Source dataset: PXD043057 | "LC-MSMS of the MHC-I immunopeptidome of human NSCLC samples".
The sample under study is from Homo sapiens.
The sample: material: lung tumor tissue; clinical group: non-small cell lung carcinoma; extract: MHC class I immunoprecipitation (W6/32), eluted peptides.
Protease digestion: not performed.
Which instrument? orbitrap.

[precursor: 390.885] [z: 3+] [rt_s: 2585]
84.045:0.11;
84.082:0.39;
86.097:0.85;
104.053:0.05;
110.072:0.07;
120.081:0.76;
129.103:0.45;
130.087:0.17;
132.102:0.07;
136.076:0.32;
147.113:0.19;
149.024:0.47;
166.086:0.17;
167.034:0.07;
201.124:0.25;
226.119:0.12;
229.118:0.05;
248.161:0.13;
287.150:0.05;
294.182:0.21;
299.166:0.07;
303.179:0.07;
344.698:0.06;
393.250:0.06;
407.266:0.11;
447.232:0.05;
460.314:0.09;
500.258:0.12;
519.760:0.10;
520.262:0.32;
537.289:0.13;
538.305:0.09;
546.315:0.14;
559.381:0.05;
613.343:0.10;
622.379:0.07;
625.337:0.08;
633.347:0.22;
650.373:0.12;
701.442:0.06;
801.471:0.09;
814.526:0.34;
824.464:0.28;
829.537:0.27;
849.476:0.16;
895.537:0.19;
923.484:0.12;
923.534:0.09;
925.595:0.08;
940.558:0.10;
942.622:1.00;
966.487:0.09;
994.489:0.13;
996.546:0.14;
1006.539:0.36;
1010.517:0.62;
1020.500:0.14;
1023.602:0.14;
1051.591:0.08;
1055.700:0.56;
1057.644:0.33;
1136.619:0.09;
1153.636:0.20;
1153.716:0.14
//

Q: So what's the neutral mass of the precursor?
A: A neutral mass of 1169.633 Da follows from (m/z − 1.00728) × 3.

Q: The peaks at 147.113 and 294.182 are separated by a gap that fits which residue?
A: The interval measures 147.069 and matches phenylalanine (F), residue mass 147.068.

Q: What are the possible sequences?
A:
#1 FRNKSMLFK [firm]

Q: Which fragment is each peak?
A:
m/z 84.082: imm. K-NH3
m/z 86.097: imm. L/I
m/z 104.053: imm. M
m/z 120.081: imm. F
m/z 129.103: y1-H2O
m/z 130.087: y1-NH3
m/z 147.113: y1
m/z 287.150: b2-NH3
m/z 294.182: y2
m/z 407.266: y3
m/z 538.305: y4
m/z 546.315: b4
m/z 625.337: y5
m/z 633.347: b5
m/z 1006.539: b8-H2O

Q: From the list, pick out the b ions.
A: b4 and b5.

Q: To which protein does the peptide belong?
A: NADH dehydrogenase [ubiquinone] 1 beta subcomplex subunit 1 (NDUFB1, O75438), residues 38 to 46.

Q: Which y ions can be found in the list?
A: y1, y2, y3, y4 and y5.

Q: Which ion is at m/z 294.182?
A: m/z 294.182 = y2; the last 2 residues (FK), charge 1+.